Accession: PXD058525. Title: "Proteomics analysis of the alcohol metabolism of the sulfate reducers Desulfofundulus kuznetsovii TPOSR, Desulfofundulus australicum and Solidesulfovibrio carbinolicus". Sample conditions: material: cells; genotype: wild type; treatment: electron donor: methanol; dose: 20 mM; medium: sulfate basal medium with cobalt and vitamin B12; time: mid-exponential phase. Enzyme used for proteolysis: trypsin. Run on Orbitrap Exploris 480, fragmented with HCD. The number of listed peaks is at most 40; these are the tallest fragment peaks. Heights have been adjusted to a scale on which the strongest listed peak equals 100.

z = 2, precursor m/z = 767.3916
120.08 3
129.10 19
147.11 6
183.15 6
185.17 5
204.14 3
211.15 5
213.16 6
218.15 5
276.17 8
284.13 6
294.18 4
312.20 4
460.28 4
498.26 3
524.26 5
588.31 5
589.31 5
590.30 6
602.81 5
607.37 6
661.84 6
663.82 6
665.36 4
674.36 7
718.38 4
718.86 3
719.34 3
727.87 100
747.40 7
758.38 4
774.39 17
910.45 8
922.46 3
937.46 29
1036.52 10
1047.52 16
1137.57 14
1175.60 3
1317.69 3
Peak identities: 276.17 y2+, 589.31 y5+, 774.39 y7+, 937.46 y8+, 1036.52 y9+, 1137.57 y10+, 674.36 y12++, 284.13 b3+, 498.26 b5+, 665.36 y12-H2O++, 758.38 prec-H2O++, 294.18 int PLT-H2O, 312.20 int PLT
Best candidate: GEPLTVYGQGQQTR - firm, 99%
Modified residues: none
Chemical formula: C65H104N20O23
Error: +6.7 ppm
Bonds covered: 8 of 13
Protein: UDP-glucuronate decarboxylase (C3Y92_03565, A0A4P6HMN3)
Residues: 200-213
Precursor neutral mass: 1532.769 Da